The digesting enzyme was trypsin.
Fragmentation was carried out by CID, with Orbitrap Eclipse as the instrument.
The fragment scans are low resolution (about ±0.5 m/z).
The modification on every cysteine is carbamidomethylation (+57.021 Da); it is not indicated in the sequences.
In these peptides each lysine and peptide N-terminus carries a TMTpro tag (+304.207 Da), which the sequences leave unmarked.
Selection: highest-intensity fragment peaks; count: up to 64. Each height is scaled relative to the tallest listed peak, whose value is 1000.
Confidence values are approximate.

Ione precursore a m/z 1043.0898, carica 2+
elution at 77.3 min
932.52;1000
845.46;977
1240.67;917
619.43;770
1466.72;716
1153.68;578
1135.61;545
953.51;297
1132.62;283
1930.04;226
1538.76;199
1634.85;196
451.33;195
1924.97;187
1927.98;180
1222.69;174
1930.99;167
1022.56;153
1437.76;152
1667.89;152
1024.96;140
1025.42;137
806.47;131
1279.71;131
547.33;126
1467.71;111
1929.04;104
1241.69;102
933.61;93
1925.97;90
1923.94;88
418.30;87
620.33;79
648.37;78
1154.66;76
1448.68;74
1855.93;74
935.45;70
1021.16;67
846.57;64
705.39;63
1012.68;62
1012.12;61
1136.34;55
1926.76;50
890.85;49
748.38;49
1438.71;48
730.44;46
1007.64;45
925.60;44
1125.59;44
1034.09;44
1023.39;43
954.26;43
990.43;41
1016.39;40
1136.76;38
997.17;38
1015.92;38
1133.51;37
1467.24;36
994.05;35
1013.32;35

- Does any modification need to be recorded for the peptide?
  Negative.

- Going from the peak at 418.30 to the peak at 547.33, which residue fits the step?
  The residue mass of glutamate (E) is 129.04, which matches the gap of 129.03.

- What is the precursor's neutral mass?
  (m/z − 1.00728) × 2 = 2084.165 Da.

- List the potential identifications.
  LETGTFSISPEPAK
ID confidence: 99%

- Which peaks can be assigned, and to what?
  [(418.30, "b1"), (451.33, "y1"), (547.33, "b2"), (619.43, "y3"), (648.37, "b3"), (705.39, "b4"), (730.44, "y4-H2O"), (748.38, "y4"), (806.47, "b5"), (845.46, "y5"), (846.57, "y5 M+1"), (925.60, "a6"), (932.52, "y6"), (933.61, "y6 M+1"), (935.45, "b6-H2O"), (953.51, "b6"), (1022.56, "b7-H2O"), (1023.39, "b7-H2O M+1"), (1034.09, "p-H2O²⁺"), (1125.59, "a8"), (1132.62, "y8"), (1133.51, "y8 M+1"), (1135.61, "b8-H2O"), (1153.68, "b8"), (1154.66, "b8 M+1"), (1222.69, "b9-H2O"), (1240.67, "b9"), (1241.69, "b9 M+1"), (1279.71, "y9"), (1437.76, "y11"), (1438.71, "y11 M+1"), (1448.68, "b11-H2O"), (1466.72, "b11"), (1538.76, "y12"), (1634.85, "b13"), (1667.89, "y13")]

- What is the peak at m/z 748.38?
  m/z 748.38 is labelled y4, which refers to the last 4 residues (EPAK), charge 1+.

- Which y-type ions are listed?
  y1, y3, y4, y5, y6, y8, y9, y11, y12 and y13.

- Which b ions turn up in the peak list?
  b1, b2, b3, b4, b5, b6, b8, b9, b11 and b13.

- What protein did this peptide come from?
  SIMPL domain-containing protein (KY5_1973c, A0A291Q5H4), residues 74 to 87.